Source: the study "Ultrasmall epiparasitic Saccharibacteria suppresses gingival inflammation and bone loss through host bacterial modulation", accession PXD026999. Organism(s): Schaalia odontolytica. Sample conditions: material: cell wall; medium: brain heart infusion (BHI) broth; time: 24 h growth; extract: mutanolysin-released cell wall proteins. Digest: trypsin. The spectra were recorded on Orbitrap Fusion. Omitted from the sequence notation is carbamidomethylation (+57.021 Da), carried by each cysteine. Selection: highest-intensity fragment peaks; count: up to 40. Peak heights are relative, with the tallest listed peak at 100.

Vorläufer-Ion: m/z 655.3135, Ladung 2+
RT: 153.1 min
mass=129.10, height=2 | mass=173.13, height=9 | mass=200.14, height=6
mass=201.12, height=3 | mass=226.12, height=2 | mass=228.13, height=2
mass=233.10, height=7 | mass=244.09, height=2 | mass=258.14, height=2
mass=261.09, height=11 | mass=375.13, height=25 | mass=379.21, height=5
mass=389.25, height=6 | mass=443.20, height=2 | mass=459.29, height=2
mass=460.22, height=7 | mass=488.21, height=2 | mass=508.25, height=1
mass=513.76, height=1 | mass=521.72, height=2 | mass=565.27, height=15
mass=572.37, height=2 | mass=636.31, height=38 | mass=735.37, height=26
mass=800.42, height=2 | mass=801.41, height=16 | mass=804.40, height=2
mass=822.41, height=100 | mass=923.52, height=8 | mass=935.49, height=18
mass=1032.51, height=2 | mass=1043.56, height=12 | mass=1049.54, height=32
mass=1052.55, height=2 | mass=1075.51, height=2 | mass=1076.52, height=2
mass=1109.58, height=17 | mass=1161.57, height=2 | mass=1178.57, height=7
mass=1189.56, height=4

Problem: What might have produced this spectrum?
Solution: MENISVAGEFGR, probability 99%

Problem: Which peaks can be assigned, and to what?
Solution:
| m/z | ion |
|---|---|
| 173.13 | internal-IS-28 |
| 200.14 | internal-NI-28 |
| 201.12 | internal-IS |
| 228.13 | internal-NI |
| 233.10 | a2 |
| 244.09 | internal-EN |
| 258.14 | internal-SVA |
| 261.09 | b2 |
| 375.13 | b3 |
| 379.21 | y3 |
| 460.22 | a4 |
| 488.21 | b4 |
| 508.25 | y4 |
| 565.27 | y5 |
| 636.31 | y6 |
| 735.37 | y7 |
| 804.40 | y8-18 |
| 822.41 | y8 |
| 935.49 | y9 |
| 1032.51 | y10-17 |
| 1049.54 | y10 |
| 1178.57 | y11 |